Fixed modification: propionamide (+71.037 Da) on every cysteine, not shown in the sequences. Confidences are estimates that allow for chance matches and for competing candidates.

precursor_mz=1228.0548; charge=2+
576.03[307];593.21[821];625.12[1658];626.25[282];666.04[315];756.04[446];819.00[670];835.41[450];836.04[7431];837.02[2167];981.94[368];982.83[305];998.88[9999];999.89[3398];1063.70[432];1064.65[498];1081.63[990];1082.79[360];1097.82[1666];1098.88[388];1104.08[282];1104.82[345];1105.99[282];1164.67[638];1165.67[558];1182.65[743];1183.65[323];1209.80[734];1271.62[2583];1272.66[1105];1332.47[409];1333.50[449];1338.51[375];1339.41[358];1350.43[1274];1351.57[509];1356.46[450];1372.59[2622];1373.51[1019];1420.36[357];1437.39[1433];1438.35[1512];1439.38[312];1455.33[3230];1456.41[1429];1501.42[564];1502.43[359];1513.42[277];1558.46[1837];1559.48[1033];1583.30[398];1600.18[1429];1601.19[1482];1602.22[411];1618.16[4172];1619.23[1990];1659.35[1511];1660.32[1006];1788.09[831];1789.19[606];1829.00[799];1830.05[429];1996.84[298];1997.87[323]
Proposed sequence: VFCNMETGETCVYPNPANVPK
Posterior probability: 99%
Alternatives: none
PTMs: only the fixed ones; Chemical formula: C106H163N27O34S3; Mass error: -2.7 ppm; Explained intensity: 19%; Cleavages seen: 4 of 20; Species: Homo sapiens; Neutral mass: 2454.095 Da
Fragment matches:
576.03[307] (unknown);593.21[821] (unknown);625.12[1658] (y6);626.25[282] (y6+i);666.04[315] (b5);756.04[446] (unknown);819.00[670] (unknown);835.41[450] (unknown);836.04[7431] (y8);837.02[2167] (y8+i);981.94[368] (unknown);982.83[305] (unknown);998.88[9999] (unknown);999.89[3398] (unknown);1063.70[432] (unknown);1064.65[498] (unknown);1081.63[990] (unknown);1082.79[360] (unknown);1097.82[1666] (unknown);1098.88[388] (unknown);1104.08[282] (unknown);1104.82[345] (y19²⁺);1105.99[282] (unknown);1164.67[638] (unknown);1165.67[558] (unknown);1182.65[743] (unknown);1183.65[323] (unknown);1209.80[734] (unknown);1271.62[2583] (unknown);1272.66[1105] (unknown);1332.47[409] (unknown);1333.50[449] (unknown);1338.51[375] (unknown);1339.41[358] (unknown);1350.43[1274] (unknown);1351.57[509] (unknown);1356.46[450] (y12-NH3);1372.59[2622] (unknown);1373.51[1019] (unknown);1420.36[357] (unknown);1437.39[1433] (unknown);1438.35[1512] (b12-H2O);1439.38[312] (unknown);1455.33[3230] (unknown);1456.41[1429] (unknown);1501.42[564] (unknown);1502.43[359] (unknown);1513.42[277] (unknown);1558.46[1837] (unknown);1559.48[1033] (unknown);1583.30[398] (unknown);1600.18[1429] (unknown);1601.19[1482] (unknown);1602.22[411] (unknown);1618.16[4172] (unknown);1619.23[1990] (unknown);1659.35[1511] (unknown);1660.32[1006] (unknown);1788.09[831] (unknown);1789.19[606] (unknown);1829.00[799] (unknown);1830.05[429] (unknown);1996.84[298] (unknown);1997.87[323] (unknown)

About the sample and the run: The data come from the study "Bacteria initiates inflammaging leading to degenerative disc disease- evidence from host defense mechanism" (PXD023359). The sample analysed here came from Homo sapiens. Proteolytic enzyme: trypsin. The mass spectrometer used was LTQ Orbitrap Velos, with CID as the fragmentation method. Fragments were measured at unit resolution, so match them within 0.5 m/z.